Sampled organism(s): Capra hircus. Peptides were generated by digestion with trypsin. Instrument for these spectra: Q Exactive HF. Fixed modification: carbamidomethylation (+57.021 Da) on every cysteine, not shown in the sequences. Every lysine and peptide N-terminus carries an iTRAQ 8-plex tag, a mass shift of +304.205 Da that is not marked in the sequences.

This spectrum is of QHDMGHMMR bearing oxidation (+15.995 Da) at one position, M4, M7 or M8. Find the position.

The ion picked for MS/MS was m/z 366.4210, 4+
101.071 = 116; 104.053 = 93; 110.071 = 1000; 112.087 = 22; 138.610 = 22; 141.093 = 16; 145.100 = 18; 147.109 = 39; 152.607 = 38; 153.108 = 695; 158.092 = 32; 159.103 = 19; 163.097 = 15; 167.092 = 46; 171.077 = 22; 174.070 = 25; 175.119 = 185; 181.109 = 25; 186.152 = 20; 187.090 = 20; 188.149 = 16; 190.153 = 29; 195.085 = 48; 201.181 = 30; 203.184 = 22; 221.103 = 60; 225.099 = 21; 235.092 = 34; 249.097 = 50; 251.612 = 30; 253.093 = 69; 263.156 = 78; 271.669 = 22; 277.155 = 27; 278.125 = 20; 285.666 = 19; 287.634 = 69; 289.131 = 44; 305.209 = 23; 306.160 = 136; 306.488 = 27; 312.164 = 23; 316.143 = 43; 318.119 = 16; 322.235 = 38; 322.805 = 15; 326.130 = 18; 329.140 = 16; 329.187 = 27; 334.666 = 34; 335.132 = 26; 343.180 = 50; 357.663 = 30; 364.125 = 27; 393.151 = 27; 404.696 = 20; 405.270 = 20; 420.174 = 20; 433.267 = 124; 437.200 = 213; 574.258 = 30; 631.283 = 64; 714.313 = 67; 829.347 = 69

The modification lies on M4, hence QHDM(+15.99)GHMMR. A fit to y4^2 at 287.634, y3 at 437.200 and y5 at 631.283 is obtained with M4 and not with M7. Modification at M4 explains y4^2 at 287.634, y2 at 306.160 and y3 at 437.200; modification at M8 does not.

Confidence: very high, 99%
Assignments:
imm. Q: 101.071
imm. M: 104.053
imm. H: 110.071
imm. R-NH3: 112.087
y1-NH3: 158.092
y1: 175.119
HD-CO internal: 225.099
HD internal: 253.093
b2-NH3^2: 277.155
b2^2: 285.666
y4^2: 287.634
y2-NH3: 289.131
y2: 306.160
y5^2: 316.143
GHM internal: 326.130
b3-NH3^2: 334.666
b3^2: 343.180
a1: 405.270
y3-NH3: 420.174
b1: 433.267
y3: 437.200
y4: 574.258
y5: 631.283
y6-CH4SO: 714.313
y7-CH4SO: 829.347